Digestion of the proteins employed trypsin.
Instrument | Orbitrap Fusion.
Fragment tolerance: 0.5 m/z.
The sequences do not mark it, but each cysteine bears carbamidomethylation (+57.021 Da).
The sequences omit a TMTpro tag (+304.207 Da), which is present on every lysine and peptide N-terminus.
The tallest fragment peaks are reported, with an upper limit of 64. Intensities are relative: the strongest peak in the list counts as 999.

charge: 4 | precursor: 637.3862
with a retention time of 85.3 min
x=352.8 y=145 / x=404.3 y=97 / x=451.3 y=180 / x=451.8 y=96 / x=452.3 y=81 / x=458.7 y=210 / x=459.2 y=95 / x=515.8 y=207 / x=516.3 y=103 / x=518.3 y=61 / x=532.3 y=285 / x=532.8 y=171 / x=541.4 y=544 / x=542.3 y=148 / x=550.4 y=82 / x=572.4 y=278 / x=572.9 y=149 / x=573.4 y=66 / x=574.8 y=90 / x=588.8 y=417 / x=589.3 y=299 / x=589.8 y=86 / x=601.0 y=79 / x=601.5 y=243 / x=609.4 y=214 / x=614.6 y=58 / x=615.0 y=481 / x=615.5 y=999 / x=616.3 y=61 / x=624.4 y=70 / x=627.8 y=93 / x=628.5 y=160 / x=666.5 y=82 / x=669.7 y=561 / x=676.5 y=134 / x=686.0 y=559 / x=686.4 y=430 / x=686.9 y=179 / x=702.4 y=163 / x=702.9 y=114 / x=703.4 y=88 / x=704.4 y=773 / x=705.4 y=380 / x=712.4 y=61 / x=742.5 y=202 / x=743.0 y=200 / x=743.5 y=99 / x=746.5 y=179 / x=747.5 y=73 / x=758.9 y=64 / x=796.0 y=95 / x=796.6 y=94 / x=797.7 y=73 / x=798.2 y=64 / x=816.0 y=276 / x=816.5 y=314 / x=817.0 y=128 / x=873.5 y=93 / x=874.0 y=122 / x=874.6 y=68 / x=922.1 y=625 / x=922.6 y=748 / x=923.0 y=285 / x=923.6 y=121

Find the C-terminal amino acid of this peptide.
Lysine, written K.

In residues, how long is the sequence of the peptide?
Residue count: 16.

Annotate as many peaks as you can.
352.8 b3²⁺
404.3 b1
451.3 y1
458.7 b5²⁺
532.3 b6²⁺ or y2-H2O
541.4 b2
542.3 b2 iso1
550.4 y2
588.8 b7²⁺
615.5 y13³⁺
669.7 y14³⁺
676.5 a3
686.0 y9²⁺
702.4 b9²⁺
704.4 b3
705.4 b3 iso1
742.5 y10²⁺
746.5 y4
747.5 y4 iso1
758.9 b10²⁺
816.5 y11²⁺
873.5 y12²⁺
922.1 y13²⁺

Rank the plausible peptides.
VHYPDFLVQIQRPVVK
Estimated confidence: 99%

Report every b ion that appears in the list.
b1, b2, b3, b5, b7, b9 and b10.

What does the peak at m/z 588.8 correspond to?
The annotation at m/z 588.8 is b7²⁺, which stands for the first 7 residues (VHYPDFL), charge 2+.

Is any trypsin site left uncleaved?
No missed sites.

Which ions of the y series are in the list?
y1, y2, y4, y9, y10, y11, y12, y13 and y14.